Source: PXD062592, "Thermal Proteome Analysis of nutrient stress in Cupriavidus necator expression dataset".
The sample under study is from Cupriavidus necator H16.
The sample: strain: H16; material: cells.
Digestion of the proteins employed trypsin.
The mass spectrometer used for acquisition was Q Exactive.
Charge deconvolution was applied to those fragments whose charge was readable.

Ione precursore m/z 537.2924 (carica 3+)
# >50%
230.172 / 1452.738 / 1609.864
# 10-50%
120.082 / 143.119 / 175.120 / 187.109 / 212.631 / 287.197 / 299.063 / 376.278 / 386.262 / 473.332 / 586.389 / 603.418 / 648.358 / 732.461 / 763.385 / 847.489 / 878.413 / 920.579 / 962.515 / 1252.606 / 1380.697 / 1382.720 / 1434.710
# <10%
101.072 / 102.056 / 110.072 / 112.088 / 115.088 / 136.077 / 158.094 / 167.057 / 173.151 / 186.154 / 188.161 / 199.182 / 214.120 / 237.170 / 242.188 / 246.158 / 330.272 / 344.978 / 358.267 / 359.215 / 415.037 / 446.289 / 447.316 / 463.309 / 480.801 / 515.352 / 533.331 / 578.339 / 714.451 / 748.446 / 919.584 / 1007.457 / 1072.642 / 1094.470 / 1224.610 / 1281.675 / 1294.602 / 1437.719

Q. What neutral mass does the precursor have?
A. From (m/z − 1.00728) × 3 we get 1608.855 Da.

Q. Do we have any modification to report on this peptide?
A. Yes. Reportable: a TMT 6/10/11-plex tag on the N-terminus and a TMT 6/10/11-plex tag on K10.

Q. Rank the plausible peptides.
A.
#1 [TMT6plex]-GVFDDDEARK[TMT6plex] | confident, 99%

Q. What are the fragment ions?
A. 102.056: imm. E, 112.088: imm. R-NH3, 120.082: imm. F, 230.172: intact tag, 287.197: b(1), 358.267: a(2), 376.278: y(1), 386.262: b(2), 515.352: y(2)-NH3, 533.331: b(3), 586.389: y(3)-NH3, 603.418: y(3), 648.358: b(4), 714.451: y(4)-H2O, 732.461: y(4), 763.385: b(5), 847.489: y(5), 878.413: b(6), 962.515: y(6), 1007.457: b(7), 1224.610: y(8), 1609.864: p

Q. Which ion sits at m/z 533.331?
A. The signal at m/z 533.331 is annotated b(3): the first 3 residues (GVF), charge 1+.

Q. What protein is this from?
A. Cell division coordinator CpoB (cpoB, Q0K7W7), residues 28 to 37.

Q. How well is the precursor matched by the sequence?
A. Expected m/z 537.2911; deviation +2.5 ppm.

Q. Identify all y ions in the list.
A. y1, y3, y4, y5, y6 and y8.